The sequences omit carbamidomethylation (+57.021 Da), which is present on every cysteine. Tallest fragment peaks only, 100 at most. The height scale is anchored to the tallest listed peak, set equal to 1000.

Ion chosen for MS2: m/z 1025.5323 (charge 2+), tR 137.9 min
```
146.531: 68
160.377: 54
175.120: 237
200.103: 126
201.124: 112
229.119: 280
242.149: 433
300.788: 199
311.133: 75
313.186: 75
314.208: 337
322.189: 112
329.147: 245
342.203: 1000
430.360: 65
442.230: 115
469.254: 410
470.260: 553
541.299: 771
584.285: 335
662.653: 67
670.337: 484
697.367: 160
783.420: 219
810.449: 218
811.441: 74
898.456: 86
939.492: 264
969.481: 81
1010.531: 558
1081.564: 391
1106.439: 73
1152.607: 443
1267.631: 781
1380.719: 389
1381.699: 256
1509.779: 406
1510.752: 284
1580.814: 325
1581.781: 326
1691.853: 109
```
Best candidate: [+27.9949]-TVIQAEIDAAAELIDFFR - 0.80; else T[+27.9949]VIQAEIDAAAELIDFFR - 0.05
Too few site-determining ions to place the modification firmly.
Fragment ions (best match): 342.203 is b3, 1267.631 is y11, 541.299 is b5, 1010.531 is y8, 470.260 is b4, 670.337 is b6, 1152.607 is y10, 242.149 is int(IQ), 469.254 is y3, 1509.779 is y13, 1081.564 is y9, 1380.719 is y12, 314.208 is a3, 584.285 is y4, 1581.781 is b15, 1580.814 is y14, 229.119 is b2, 939.492 is y7, 329.147 is int(QAE), 175.120 is y1, 783.420 is b7, 810.449 is y6, 697.367 is y5, 200.103 is int(QA), 442.230 is int(IQAE), 201.124 is a2, 322.189 is y2, 1691.853 is y15-NH3, 898.456 is b8, 969.481 is b9, 311.133 is int(QAE-H2O), 313.186 is int(IQA)

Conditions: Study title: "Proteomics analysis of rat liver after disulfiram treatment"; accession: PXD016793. The sample analysed here came from Rattus norvegicus. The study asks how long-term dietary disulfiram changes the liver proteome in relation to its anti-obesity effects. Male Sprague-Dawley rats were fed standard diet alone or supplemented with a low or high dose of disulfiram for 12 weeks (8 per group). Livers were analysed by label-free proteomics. Experimental condition: strain: Sprague-Dawley; material: liver; treatment: none (standard diet alone); dose: 0 mg/kg body weight; medium: standard diet; time: 12 weeks. Digestion of the proteins employed trypsin. How were the spectra acquired? On Q Exactive, using HCD.